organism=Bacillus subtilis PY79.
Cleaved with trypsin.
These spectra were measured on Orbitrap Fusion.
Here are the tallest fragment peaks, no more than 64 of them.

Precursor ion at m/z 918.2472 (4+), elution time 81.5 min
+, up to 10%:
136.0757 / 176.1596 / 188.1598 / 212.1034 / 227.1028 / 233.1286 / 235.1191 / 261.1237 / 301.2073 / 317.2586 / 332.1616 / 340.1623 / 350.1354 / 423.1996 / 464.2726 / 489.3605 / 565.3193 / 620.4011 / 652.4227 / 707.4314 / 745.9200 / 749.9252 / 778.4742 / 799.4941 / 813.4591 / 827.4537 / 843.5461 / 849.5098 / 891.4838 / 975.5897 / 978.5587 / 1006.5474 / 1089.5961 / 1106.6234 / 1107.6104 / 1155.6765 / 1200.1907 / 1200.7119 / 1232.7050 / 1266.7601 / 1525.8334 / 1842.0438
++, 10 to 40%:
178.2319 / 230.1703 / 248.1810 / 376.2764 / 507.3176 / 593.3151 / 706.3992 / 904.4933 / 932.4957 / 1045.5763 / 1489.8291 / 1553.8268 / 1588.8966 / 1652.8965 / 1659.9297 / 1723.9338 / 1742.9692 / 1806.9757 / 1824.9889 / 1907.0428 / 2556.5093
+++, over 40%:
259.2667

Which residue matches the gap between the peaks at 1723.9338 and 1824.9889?
Observed 101.0551, residue mass 101.0477, matched to threonine (T).

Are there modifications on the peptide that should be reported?
Modified: yes (a TMT 6/10/11-plex tag on the N-terminus, a TMT 6/10/11-plex tag on K4, oxidation on M7 and a TMT 6/10/11-plex tag on K28).

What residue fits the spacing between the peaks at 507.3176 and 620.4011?
The spacing of 113.0835 matches leucine or isoleucine (L/I), whose residue mass is 113.0841.

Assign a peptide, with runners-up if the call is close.
[TMT6plex]-SSVK[TMT6plex]DTM[Oxidation]TTQVATVSPNQTIQEAASLMK[TMT6plex]
Estimated probability: 0.99

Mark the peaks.
230.1703 (cleaved tag), 340.1623 (internal-PNQ), 376.2764 (y1), 507.3176 (y2), 620.4011 (y3), 707.4314 (y4), 778.4742 (y5), 849.5098 (y6), 975.5897 (b5), 978.5587 (y7), 1089.5961 (y26 3+), 1489.8291 (b10-CH4SO), 1525.8334 (a10), 1553.8268 (b10), 1588.8966 (b11-CH4SO), 1652.8965 (b11), 1659.9297 (b12-CH4SO), 1723.9338 (b12), 1806.9757 (b13-H2O), 1824.9889 (b13)

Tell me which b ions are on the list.
b5, b10, b11, b12 and b13.

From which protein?
CBS domain-containing protein YhcV (yhcV, P54606), residues 2 to 29.

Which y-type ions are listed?
y1, y2, y3, y4, y5, y6, y7 and y26.

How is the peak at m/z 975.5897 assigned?
The signal at m/z 975.5897 corresponds to b5, namely the first 5 residues (SSVKD), charge 1+.